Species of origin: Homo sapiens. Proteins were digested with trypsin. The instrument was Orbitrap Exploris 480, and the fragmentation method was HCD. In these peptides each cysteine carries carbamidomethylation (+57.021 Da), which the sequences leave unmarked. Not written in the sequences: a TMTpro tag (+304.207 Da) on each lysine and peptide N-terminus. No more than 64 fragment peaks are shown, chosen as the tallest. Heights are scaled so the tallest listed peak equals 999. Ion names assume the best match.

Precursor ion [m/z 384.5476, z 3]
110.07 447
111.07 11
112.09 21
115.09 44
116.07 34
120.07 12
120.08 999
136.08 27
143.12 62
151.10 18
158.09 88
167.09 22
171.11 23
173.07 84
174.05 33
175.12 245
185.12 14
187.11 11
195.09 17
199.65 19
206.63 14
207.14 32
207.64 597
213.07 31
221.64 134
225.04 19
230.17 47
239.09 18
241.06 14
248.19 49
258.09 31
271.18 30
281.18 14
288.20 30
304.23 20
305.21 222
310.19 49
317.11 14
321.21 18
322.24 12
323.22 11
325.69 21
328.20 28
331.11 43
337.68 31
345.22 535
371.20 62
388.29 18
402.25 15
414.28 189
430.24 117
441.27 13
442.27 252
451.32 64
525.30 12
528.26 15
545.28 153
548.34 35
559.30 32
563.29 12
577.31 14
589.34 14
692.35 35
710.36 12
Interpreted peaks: imm. H (110.07) | imm. R-17 (112.09) | imm. F (120.08) | y1-17 (158.09) | y1 (175.12) | b1^2+ (221.64) | intact tag (305.21) | a1 (414.28) | b1 (442.27) | y5-18 (545.28) | y5 (563.29) | b2 (589.34) | y6-18 (692.35) | y6 (710.36)
Putative peptide: HFGMLSR
Estimated probability: 0.50